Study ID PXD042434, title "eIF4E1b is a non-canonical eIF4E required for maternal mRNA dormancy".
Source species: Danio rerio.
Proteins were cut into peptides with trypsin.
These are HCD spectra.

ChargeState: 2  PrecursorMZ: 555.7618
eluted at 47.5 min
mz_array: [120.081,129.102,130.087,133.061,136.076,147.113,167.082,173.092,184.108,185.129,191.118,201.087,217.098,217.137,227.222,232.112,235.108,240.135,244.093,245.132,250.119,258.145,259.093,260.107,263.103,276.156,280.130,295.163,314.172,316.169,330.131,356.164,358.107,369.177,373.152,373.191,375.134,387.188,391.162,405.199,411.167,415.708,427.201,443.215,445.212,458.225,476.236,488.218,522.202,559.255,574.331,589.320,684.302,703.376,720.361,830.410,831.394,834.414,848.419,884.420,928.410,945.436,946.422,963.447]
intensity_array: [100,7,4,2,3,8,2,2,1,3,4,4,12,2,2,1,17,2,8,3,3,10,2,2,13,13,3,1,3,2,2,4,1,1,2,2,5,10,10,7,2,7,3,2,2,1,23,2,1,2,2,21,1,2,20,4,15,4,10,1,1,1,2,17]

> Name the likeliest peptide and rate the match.
- FDQMLAEEK: 99%

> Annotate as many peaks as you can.
| m/z | ion |
|---|---|
| 120.08 | immonium F |
| 476.24 | y4 |
| 589.32 | y5 |
| 720.36 | y6 |
| 963.45 | y8 |
| 235.11 | a2 |
| 831.39 | y7-NH3 |
| 263.10 | b2 |
| 276.16 | y2 |
| 387.19 | y3-H2O |
| 391.16 | b3 |
| 258.15 | y2-H2O |
| 848.42 | y7 |
| 147.11 | y1 |
| 244.09 | internal DQ |
| 405.20 | y3 |
| 415.71 | y7-H2O^2+ |
| 129.10 | y1-H2O |
| 375.13 | internal DQM |
| 201.09 | internal AE |
| 130.09 | y1-NH3 |
| 830.41 | y7-H2O |
| 314.17 | internal LAE |
| 245.13 | internal ML |
| 185.13 | internal LA |
| 260.11 | internal QM |
| 330.13 | internal AEE |
| 946.42 | y8-NH3 |
| 316.17 | internal MLA |
| 373.19 | internal QML |
| 217.14 | internal ML-CO |
| 443.22 | internal LAEE |
| 488.22 | internal DQML |
| 259.09 | internal EE |
| 373.15 | b3-H2O |
| 173.09 | internal AE-CO |
| 445.21 | internal MLAE |
| 232.11 | internal QM-CO |
| 945.44 | y8-H2O |
| 458.23 | y4-H2O |
| 522.20 | b4 |
| 295.16 | y5^2+ |

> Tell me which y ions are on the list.
y1, y2, y3, y4, y5, y6, y7 and y8.

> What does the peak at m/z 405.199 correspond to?
It is y3 at m/z 405.199: the last 3 residues (EEK), charge 1+.

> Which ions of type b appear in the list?
b2, b3 and b4.